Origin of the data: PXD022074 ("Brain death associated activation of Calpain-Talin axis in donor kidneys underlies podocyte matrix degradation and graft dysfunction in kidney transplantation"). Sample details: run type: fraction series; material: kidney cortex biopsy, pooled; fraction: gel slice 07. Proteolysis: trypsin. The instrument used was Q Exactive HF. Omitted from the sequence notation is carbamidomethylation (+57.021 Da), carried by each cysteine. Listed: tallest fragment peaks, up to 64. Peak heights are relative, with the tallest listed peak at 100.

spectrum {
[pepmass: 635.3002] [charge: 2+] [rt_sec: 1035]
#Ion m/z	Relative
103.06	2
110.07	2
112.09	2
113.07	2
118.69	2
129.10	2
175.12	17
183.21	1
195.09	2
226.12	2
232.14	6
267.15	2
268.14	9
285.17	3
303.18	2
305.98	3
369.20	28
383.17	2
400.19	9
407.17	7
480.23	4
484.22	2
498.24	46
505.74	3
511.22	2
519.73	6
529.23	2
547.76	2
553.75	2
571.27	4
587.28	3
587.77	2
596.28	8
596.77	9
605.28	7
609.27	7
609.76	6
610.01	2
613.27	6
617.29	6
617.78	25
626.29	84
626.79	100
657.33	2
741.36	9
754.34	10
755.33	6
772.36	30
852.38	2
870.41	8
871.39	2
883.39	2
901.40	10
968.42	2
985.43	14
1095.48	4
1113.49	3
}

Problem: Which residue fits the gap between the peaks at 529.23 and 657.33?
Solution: The distance between the peaks is 128.10, which fits the residue mass of lysine (K), 128.09.

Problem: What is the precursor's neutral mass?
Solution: That works out to 1268.586 Da: (m/z − 1.00728) × 2.

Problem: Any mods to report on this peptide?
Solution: No, none to report.

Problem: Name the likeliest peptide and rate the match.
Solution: QRDEKDEHGR
How sure: 0.99

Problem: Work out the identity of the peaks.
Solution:
110.07	imm H
112.09	imm R-NH3
175.12	y1
195.09	int. HG
232.14	y2
267.15	b2-H2O
268.14	b2-NH3
285.17	b2
369.20	y3
383.17	b3-NH3
400.19	b3
480.23	y4-H2O
484.22	y8-H2O^2+
498.24	y4
511.22	b4-H2O
519.73	b8^2+
529.23	b4
571.27	y9^2+
613.27	y5
626.29	precursor-H2O^2+
626.79	precursor-NH3^2+
657.33	b5
741.36	y6
754.34	b6-H2O
755.33	b6-NH3
772.36	b6
870.41	y7
883.39	b7-H2O
901.40	b7
985.43	y8
1095.48	b9

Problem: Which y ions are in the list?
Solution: y1, y2, y3, y4, y5, y6, y7, y8 and y9.

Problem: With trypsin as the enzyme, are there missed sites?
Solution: 2, after R2 and K5.

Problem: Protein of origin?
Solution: Heterogeneous nuclear ribonucleoprotein U-like protein 2 (HNRNPUL2, Q1KMD3), residues 203 to 212.